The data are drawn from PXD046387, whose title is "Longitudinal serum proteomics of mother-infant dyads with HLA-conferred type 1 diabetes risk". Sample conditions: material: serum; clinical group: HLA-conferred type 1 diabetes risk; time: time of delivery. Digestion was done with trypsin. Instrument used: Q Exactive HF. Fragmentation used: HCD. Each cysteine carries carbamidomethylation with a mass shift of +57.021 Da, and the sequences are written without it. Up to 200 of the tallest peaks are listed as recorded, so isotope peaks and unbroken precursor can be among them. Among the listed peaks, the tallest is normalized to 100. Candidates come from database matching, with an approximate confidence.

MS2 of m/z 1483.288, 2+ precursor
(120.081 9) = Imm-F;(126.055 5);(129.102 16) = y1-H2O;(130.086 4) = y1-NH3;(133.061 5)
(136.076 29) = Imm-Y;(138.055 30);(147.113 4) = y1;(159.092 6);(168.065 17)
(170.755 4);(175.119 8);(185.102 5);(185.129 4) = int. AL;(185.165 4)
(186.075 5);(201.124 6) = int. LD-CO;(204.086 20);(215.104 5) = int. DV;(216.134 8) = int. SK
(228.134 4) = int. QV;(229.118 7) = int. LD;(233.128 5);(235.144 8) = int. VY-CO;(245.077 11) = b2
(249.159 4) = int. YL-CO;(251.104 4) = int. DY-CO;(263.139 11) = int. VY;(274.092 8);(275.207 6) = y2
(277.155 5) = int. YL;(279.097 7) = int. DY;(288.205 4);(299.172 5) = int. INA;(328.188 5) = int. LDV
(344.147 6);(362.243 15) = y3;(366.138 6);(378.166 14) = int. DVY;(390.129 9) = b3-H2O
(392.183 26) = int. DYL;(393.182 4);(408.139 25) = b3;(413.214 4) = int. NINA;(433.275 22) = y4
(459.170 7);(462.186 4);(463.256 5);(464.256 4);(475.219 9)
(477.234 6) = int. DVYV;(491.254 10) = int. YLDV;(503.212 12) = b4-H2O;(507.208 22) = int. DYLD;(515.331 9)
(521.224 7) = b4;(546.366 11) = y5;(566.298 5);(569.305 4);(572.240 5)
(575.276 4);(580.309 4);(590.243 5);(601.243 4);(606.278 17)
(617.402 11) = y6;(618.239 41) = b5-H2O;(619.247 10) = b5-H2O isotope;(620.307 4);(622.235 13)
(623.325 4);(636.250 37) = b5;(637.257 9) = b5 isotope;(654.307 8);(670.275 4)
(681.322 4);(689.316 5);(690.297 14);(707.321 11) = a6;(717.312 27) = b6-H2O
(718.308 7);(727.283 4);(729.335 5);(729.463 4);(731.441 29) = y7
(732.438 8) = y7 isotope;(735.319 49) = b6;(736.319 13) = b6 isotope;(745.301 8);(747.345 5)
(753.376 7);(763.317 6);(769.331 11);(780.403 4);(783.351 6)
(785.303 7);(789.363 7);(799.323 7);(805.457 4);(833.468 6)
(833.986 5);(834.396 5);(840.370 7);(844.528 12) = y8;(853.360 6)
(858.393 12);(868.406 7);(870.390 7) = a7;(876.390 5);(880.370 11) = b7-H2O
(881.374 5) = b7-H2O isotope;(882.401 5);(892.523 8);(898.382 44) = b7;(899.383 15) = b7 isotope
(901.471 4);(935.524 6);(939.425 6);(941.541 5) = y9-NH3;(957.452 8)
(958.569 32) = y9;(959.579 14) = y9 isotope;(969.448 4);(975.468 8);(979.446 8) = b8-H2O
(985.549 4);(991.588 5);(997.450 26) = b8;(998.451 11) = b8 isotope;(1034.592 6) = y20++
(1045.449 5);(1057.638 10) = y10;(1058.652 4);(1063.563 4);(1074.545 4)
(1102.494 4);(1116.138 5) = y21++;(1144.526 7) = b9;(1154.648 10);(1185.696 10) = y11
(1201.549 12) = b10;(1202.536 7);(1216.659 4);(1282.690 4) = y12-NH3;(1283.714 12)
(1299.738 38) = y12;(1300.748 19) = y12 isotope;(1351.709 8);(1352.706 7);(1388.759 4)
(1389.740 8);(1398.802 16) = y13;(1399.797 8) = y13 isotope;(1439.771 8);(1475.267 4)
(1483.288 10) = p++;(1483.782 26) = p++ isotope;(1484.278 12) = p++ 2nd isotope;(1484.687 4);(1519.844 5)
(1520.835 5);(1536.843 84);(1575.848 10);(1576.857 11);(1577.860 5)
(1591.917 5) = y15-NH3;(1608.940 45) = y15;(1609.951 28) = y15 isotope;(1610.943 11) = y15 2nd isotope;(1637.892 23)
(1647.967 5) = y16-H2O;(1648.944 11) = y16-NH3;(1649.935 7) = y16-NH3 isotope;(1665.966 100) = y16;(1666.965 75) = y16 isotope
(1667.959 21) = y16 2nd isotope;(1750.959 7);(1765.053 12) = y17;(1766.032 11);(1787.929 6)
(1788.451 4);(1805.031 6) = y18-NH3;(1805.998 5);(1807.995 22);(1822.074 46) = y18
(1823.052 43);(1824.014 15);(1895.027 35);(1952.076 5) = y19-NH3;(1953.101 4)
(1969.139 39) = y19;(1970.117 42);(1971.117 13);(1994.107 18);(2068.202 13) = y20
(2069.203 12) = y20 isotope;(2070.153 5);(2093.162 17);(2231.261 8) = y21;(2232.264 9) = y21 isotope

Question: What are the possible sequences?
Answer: EDYLDVYVFGVGPLVNQVNINALASKK
Estimated probability: 0.99
Competing matches: none

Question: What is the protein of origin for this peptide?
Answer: Complement factor B (CFB, P00751), residues 420 to 446.

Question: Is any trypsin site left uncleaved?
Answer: Missed sites: 1, after K26.